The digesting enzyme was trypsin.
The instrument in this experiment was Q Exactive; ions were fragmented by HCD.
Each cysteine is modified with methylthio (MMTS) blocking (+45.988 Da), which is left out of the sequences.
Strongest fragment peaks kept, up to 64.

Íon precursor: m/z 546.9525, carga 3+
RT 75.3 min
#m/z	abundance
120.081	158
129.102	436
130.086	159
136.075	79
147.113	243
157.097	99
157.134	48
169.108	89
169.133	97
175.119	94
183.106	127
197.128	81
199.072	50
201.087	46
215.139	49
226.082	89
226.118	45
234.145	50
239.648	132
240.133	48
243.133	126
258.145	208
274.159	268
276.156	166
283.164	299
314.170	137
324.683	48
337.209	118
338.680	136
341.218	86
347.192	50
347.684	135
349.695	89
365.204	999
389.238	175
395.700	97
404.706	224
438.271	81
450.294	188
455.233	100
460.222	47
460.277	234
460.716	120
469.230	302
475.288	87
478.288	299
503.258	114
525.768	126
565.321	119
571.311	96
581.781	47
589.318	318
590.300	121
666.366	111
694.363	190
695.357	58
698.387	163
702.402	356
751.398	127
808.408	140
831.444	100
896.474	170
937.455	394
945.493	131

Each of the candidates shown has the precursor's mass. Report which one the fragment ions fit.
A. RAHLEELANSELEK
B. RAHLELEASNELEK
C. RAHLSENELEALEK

C; RAHLSENELEALEK. b and y ions matched: 8 for A, 9 for B and 21 for C.

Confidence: 0.99
Annotation:
147.11: y1
276.16: y2
389.24: y3
460.28: y4
589.32: y5
702.40: y6
831.44: y7
945.49: y8
365.20: b3
183.11: b3^2+
478.29: b4
239.65: b4^2+
565.32: b5
283.16: b5^2+
694.36: b6
347.68: b6^2+
808.41: b7
404.71: b7^2+
937.46: b8
469.23: b8^2+
525.77: b9^2+
129.10: y1-H2O
130.09: y1-NH3
258.15: y2-H2O
571.31: y5-H2O
347.19: b3-H2O
274.16: b5-H2O^2+
338.68: b6-H2O^2+
395.70: b7-H2O^2+
460.22: b8-H2O^2+
460.72: b8-NH3^2+
581.78: b10-NH3^2+
337.21: a3
450.29: a4
666.37: a6
201.09: int EA
215.14: int EL-CO
243.13: int EL
314.17: int LEA